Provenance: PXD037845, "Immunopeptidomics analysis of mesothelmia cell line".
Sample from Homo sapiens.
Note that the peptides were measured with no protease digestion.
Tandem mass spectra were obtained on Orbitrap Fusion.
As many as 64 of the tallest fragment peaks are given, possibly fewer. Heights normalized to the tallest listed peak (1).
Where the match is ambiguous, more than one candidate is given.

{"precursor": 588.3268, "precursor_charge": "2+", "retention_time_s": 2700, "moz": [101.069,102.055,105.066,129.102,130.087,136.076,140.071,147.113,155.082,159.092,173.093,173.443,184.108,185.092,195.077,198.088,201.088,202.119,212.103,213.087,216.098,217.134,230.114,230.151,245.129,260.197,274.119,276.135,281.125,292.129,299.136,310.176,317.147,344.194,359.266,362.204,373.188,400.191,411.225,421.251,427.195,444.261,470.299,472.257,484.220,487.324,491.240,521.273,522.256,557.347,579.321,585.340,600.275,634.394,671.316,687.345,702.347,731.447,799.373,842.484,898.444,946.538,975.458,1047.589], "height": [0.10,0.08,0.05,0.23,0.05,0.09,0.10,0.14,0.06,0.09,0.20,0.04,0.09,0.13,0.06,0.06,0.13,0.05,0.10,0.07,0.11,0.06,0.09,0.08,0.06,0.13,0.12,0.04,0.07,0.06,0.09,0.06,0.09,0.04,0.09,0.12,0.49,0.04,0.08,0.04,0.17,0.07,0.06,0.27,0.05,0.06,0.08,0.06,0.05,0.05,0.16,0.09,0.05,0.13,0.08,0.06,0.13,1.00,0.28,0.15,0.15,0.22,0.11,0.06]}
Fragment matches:
mz,ion
147.113,y1
260.197,y2
359.266,y3
487.324,y4
634.394,y5
731.447,y6
946.538,y8
1047.589,y9
230.114,b2
317.147,b3
129.102,y1-H2O
130.087,y1-NH3
470.299,y4-NH3
842.484,y7-NH3
212.103,b2-H2O
213.087,b2-NH3
299.136,b3-H2O
427.195,b4-H2O
671.316,b6-H2O
799.373,b7-H2O
898.444,b8-H2O
202.119,a2
579.321,precursor-H2O^2
198.088,internal-SQ-H2O
216.098,internal-SQ
217.134,internal-PF-CO
245.129,internal-PF
276.135,internal-FQ
373.188,internal-QPF
472.257,internal-PFQV
585.340,internal-PFQVL
Assignment: QTSQPFQVLK
Estimated probability: 99%
Calculated monoisotopic mass: 1174.6346 Da; Mass error: +3.8 ppm; Backbone bonds with an ion: 9 of 9; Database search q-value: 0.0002; Protein's organism: Homo sapiens; Measured neutral mass: 1174.639 Da; Order taken from the database: none